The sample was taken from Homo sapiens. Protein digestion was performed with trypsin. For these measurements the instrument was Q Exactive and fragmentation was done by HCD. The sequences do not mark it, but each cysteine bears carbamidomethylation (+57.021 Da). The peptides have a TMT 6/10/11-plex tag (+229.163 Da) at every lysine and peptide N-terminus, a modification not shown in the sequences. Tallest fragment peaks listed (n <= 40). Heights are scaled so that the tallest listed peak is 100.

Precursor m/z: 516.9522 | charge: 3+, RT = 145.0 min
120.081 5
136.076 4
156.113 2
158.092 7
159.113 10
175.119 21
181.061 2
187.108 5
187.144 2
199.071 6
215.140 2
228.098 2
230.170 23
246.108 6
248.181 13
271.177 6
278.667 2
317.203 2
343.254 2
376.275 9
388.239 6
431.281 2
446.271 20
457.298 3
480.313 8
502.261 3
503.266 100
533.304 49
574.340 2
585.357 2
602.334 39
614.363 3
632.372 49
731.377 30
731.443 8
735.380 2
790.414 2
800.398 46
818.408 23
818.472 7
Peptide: SADVESVVSGTLR - confident
Mods: only the fixed ones; Molecular formula: C62[13C]4H114N17[15N]O24; Calculated monoisotopic mass: 1547.8358 Da; Precursor mass error: -0.7 ppm; Matched intensity: 88%; Bond coverage: 10 of 12; Species: Homo sapiens; Neutral mass: 1547.835 Da; Order taken from the database: G10-L12
Annotation:
175.119: y1
446.271: y4
533.304: y5
632.372: y6
731.443: y7
818.472: y8
317.203: b1
388.239: b2
503.266: b3
602.334: b4
731.377: b5
818.408: b6
158.092: y1-NH3
271.177: y2-NH3
614.363: y6-H2O
800.398: b6-H2O
574.340: a4
790.414: a6
159.113: internal-SV-CO
187.108: internal-SV
187.144: internal-TL-CO
215.140: internal-TL
228.098: internal-SGT-H2O
246.108: internal-SGT
230.170: whole tag